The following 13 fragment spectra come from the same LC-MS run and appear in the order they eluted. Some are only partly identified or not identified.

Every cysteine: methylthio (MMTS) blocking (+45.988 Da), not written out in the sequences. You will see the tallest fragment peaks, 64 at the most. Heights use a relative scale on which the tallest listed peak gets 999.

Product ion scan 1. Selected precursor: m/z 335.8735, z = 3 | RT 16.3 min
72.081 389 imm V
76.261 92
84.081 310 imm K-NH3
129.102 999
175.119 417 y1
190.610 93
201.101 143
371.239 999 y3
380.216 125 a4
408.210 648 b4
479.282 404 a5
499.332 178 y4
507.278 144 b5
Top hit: GRGHVKPVR [very high]
Formula: C43H76N18O10 | Theoretical neutral mass: 1004.5992 Da | Stretches of unproven order: G1-H4, P7-V8

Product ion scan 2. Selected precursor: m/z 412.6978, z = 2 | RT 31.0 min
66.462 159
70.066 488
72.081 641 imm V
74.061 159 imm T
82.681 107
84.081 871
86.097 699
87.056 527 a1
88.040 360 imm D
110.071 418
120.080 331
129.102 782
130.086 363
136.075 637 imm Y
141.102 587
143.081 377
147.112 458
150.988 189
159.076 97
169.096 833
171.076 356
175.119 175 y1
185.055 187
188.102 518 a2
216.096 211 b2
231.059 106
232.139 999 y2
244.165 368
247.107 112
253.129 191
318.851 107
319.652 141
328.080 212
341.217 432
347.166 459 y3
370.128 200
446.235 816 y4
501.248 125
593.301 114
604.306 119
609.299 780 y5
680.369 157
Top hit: NTYVDGR [very high]
Formula: C34H53N11O13 | Theoretical neutral mass: 823.3824 Da | Source protein: Putative oligopeptide transporter YGL114W (YGL114W, P53134) | Protein positions: 416-422 | Stretches of unproven order: N1-T2

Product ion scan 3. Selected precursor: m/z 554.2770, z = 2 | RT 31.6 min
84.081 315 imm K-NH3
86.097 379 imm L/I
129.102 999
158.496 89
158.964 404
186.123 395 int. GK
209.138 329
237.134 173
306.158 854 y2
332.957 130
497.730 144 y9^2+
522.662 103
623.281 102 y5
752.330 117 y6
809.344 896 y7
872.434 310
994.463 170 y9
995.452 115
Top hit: IGKGETTDMR [very high]
Formula: C44H78N14O17S | Theoretical neutral mass: 1106.5390 Da | Source protein: Transcription initiation factor IIB (SUA7, P29055) | Protein positions: 96-105 | Stretches of unproven order: G2-K3, T6-D8, M9-R10

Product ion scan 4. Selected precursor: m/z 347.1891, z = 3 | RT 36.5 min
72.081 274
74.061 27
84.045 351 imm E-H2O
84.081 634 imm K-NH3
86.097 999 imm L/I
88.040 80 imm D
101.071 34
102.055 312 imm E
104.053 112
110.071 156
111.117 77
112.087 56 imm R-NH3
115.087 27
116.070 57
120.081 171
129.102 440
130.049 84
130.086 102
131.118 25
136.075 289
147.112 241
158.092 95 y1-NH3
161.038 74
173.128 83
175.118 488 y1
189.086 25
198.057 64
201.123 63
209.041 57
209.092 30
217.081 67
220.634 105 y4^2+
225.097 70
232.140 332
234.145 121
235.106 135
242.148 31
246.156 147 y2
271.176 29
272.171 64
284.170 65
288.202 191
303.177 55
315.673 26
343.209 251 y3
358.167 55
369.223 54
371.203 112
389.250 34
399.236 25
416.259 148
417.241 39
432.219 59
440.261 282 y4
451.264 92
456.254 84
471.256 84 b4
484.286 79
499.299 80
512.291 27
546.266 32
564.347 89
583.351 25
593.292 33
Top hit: NKDLEPPAR [very high]
Formula: C44H74N14O15 | Theoretical neutral mass: 1038.5458 Da | Source protein: Importin subunit beta-3 (PSE1, P32337) | Protein positions: 274-282 | Stretches of unproven order: N1-L4

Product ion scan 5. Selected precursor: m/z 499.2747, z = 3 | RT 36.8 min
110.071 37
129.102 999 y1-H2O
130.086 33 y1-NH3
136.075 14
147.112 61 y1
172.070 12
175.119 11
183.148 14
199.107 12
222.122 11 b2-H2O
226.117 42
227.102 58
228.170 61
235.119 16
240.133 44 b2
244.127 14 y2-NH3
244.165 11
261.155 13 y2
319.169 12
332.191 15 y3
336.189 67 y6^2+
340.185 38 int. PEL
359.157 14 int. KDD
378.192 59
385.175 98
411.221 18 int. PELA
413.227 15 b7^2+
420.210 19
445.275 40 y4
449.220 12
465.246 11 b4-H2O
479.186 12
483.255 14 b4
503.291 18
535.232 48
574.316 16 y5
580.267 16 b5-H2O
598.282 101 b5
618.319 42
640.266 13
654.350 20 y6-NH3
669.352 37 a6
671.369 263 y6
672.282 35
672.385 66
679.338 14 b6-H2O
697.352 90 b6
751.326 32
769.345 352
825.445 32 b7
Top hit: (-17.03)-QKKDDVKPELANK [very high]
Formula: C65H110N18O22 | Theoretical neutral mass: 1494.8042 Da | Source protein: Clustered mitochondria protein 1 (CLU1, Q03690) | Protein positions: 1234-1246 | Stretches of unproven order: Q1-K2, K3-D4

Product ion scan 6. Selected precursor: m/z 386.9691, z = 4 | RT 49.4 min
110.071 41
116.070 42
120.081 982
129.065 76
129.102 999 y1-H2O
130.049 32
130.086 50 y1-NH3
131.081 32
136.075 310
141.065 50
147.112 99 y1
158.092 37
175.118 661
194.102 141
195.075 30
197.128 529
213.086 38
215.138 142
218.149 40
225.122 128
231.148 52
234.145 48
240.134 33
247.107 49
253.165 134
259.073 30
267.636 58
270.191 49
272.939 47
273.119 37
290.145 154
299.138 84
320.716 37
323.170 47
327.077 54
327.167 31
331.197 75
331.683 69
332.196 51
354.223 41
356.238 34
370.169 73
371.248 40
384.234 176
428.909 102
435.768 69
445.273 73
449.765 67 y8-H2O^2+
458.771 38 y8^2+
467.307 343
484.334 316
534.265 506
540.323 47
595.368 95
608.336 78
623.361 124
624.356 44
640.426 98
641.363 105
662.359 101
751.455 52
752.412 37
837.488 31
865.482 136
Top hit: QSVISNVDSILLEK [low]

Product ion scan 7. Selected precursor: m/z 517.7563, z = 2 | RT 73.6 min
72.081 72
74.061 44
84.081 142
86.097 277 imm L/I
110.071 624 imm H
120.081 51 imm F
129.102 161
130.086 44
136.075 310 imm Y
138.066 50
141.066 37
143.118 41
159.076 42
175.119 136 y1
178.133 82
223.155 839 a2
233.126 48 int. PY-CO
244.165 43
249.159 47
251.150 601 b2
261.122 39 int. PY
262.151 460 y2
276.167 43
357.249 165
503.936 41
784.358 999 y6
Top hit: HLPYFDSR [high]
Formula: C48H67N13O13 | Theoretical neutral mass: 1033.4981 Da | Source protein: tRNA(His) guanylyltransferase (THG1, P53215) | Protein positions: 126-133 | Stretches of unproven order: H1-L2, P3-D6

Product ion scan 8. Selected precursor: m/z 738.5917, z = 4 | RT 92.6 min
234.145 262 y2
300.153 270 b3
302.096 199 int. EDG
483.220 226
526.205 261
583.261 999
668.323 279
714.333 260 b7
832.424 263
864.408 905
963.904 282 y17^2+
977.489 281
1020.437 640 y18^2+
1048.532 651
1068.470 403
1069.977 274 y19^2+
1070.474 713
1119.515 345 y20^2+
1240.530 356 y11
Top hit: VAEDGELVVLAEEDNKSSEDKDTDESK [high]
Formula: C120H195N31O55 | Theoretical neutral mass: 2950.3415 Da | Source protein: Mitochondrial intermembrane space import and assembly protein 40 (MIA40, P36046) | Protein positions: 135-161 | Stretches of unproven order: V1-E3, D4-L7, A11-K16, S17-E25, S26-K27

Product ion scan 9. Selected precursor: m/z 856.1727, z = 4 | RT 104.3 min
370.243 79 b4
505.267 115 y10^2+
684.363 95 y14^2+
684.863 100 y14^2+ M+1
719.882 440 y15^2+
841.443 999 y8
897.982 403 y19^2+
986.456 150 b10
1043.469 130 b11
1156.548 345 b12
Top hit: KGLAGGEDEEGLNNDQIGSVATSGIPARPAGGMPR [high]
Formula: C141H233N45O52S | Theoretical neutral mass: 3420.6692 Da | Source protein: Na(+)/H(+) antiporter (NHA1, Q99271) | Protein positions: 505-539 | Stretches of unproven order: K1-A4, G5-E10, N13-Q16, I17-V20, T22-I25, P26-A27, R28-R35

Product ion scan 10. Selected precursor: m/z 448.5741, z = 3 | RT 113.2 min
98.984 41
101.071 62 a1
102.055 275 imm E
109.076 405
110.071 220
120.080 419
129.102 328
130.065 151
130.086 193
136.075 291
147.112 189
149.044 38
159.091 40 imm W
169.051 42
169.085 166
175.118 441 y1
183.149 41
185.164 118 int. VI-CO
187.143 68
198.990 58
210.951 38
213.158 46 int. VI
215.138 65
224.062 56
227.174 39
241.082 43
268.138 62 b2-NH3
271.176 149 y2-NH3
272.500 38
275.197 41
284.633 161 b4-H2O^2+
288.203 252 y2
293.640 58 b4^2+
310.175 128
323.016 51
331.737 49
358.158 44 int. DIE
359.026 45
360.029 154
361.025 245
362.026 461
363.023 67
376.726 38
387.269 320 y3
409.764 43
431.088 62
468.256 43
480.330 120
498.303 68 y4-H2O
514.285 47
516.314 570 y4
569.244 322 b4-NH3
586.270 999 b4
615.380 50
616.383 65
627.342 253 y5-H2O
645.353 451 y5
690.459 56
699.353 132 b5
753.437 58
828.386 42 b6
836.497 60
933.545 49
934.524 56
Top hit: QRWDIEEVIR [very high]
Formula: C59H94N18O18 | Theoretical neutral mass: 1342.6993 Da | Source protein: Serine palmitoyltransferase 2 (LCB2, P40970) | Protein positions: 538-547 | Stretches of unproven order: Q1-D4

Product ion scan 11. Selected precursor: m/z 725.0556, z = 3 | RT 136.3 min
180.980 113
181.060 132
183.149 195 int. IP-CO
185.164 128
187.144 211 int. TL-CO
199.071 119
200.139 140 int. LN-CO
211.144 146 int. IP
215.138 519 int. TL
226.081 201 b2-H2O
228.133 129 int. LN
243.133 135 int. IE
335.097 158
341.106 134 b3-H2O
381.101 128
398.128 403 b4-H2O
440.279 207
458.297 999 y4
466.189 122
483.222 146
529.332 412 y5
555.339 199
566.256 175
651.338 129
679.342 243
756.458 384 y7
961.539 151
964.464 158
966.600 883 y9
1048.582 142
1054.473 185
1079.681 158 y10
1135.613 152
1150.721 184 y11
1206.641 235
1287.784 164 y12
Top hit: ENDGIEEVHAIPLNIAPTLK [high]
Formula: C96H157N25O32 | Theoretical neutral mass: 2172.1426 Da | Source protein: Mitofusin FZO1 (FZO1, P38297) | Protein positions: 232-251 | Stretches of unproven order: E1-V8, P12-L13, N14-I15, P17-K20

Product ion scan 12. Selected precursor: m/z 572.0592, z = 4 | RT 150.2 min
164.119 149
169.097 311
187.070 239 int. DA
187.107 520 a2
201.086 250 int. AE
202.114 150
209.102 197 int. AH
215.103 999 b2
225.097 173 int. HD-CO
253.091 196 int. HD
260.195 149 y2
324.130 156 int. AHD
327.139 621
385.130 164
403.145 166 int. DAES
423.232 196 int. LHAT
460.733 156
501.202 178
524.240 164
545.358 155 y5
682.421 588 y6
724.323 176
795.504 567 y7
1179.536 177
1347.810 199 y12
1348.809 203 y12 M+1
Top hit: VDAESIAHDPLENVLHATIIK [high]
Formula: C101H165N27O33 | Theoretical neutral mass: 2284.2063 Da | Source protein: Glucosidase 2 subunit alpha (ROT2, P38138) | Protein positions: 55-75 | Stretches of unproven order: V1-D2, A3-D9, P10-V14, A17-I19, I20-K21

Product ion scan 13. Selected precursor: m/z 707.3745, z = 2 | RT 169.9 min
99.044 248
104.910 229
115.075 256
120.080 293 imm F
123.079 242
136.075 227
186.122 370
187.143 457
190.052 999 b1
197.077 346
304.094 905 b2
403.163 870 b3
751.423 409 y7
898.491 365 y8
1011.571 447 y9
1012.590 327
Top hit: (+42.01)-M(+15.99)NVIFSLASFVK [high]
Formula: C66H104N14O18S | Theoretical neutral mass: 1412.7374 Da | Source protein: Inositolphosphotransferase 1 (IPT1, P38954) | Protein positions: 1-12 | Stretches of unproven order: S6-K12

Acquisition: This sample is of Saccharomyces cerevisiae origin. Conditions of this sample: material: whole cell lysate, affinity pulldown eluate; medium: YPD; time: mid-exponential phase. Digestion enzyme: trypsin. Source instrument: Q Exactive.